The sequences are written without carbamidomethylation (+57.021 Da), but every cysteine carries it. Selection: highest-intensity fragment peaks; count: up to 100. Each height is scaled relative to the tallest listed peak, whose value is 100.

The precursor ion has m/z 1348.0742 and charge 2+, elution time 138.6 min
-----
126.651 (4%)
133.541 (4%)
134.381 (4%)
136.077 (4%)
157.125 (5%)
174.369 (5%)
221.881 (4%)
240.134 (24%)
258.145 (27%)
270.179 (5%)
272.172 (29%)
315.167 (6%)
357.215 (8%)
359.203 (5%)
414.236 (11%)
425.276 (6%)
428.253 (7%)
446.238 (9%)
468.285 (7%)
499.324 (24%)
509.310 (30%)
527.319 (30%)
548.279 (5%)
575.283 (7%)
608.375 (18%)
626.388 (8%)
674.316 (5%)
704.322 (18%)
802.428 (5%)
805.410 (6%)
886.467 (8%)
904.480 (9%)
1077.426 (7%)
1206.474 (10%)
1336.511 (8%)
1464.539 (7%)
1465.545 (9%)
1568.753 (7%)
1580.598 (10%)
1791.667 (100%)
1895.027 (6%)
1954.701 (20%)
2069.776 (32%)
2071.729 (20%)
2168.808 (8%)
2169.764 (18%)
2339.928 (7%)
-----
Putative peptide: GSLVGLVDYPDDEEEDEEEESSPR (high)
Mass error: +1.3 ppm
Matched intensity: 70%
Bond coverage: 13 of 23
Protein match: Serine/threonine-protein phosphatase 4 regulatory subunit 3B (PPP4R3B, Q5MIZ7)
Position in protein: 819-842
Taxon: Homo sapiens
Observed mass: 2694.134 Da
What each peak is: y(15) = 1791.667 | y(17) = 2069.776 | b(6)-H2O = 509.310 | b(6) = 527.319 | y(2) = 272.172 | b(3) = 258.145 | a(6) = 499.324 | b(3)-H2O = 240.134 | b(7)-H2O = 608.375 | y(6) = 704.322 | b(5) = 414.236 | y(10) = 1206.474 | b(9) = 904.480 | y(4) = 446.238 | b(9)-H2O = 886.467 | b(4) = 357.215 | y(18) = 2168.808 | b(7) = 626.388 | y(5) = 575.283 | y(9) = 1077.426 | int(LVG) = 270.179 | y(3) = 359.203 | immonium Y = 136.077

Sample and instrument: organism=Homo sapiens. Sample conditions: strain: MCF7; material: cell line. Peptides were produced with trypsin as the protease. How were the ions fragmented? By HCD.